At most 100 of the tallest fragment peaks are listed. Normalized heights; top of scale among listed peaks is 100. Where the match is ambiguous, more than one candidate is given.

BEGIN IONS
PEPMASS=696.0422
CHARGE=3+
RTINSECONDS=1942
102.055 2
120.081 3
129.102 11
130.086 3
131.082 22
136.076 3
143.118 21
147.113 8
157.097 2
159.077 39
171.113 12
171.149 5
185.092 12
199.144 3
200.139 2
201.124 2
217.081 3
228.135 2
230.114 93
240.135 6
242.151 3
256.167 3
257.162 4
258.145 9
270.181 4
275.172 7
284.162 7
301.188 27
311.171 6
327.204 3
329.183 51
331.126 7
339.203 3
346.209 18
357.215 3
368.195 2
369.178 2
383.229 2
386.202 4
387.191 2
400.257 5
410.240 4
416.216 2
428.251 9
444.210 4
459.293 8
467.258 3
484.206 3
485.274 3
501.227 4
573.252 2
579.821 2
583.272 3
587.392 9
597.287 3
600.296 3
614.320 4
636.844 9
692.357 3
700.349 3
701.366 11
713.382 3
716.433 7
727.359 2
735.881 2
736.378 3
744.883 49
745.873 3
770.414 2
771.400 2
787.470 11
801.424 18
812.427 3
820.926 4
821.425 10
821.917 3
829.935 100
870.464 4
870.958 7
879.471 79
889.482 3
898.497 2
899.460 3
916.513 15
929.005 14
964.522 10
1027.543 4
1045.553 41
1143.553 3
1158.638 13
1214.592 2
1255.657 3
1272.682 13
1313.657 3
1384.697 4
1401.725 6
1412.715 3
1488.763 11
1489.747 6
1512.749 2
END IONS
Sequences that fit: {"SAAVVGISENIEEAEKIAQK": "firm"}
PTMs: none
Mass error: +4.5 ppm
Explained intensity: 89%
Source protein: Phosphoribosylamine--glycine ligase (purD, Q6M079)
Observed mass: 2085.105 Da
Assigned peaks:
147.113: y1
275.172: y2
346.209: y3
459.293: y4
587.392: y5
716.433: y6
787.470: y7
916.513: y8
1045.553: y9
1158.638: y10
579.821: y10++
1272.682: y11
636.844: y11++
1401.725: y12
701.366: y12++
1488.763: y13
744.883: y13++
801.424: y14++
829.935: y15++
879.471: y16++
929.005: y17++
964.522: y18++
159.077: b2
230.114: b3
329.183: b4
428.251: b5
485.274: b6
870.958: b17++
129.102: y1-H2O
130.086: y1-NH3
257.162: y2-H2O
258.145: y2-NH3
898.497: y8-H2O
1027.543: y9-H2O
1255.657: y11-NH3
1384.697: y12-NH3
692.357: y12-H2O++
735.881: y13-H2O++
820.926: y15-H2O++
821.425: y15-NH3++
870.464: y16-H2O++
311.171: b4-H2O
410.240: b5-H2O
467.258: b6-H2O
131.082: a2
301.188: a4
400.257: a5
143.118: int AV-CO
157.097: int VG
171.113: int AV
171.149: int VV-CO
199.144: int VV
200.139: int NI-CO
201.124: int IS
217.081: int SE
228.135: int NI
242.151: int AAV
256.167: int VVG
270.181: int AVV
327.204: int AVVG
331.126: int SEN
357.215: int VGIS
387.191: int GISE
444.210: int ISEN
102.055: immonium E
736.378: y13-H2O++ isotope

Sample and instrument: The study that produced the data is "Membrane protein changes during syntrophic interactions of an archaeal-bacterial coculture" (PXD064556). Species in the dataset: Nitratidesulfovibrio vulgaris str. Hildenborough and Methanococcus maripaludis S2. Sample details: treatment: monoculture; material: whole cells; medium: CCMA medium, anaerobic, 37 °C; time: stationary phase. Proteins were cut into peptides with trypsin. Instrument: Orbitrap Exploris 480; fragmentation: HCD.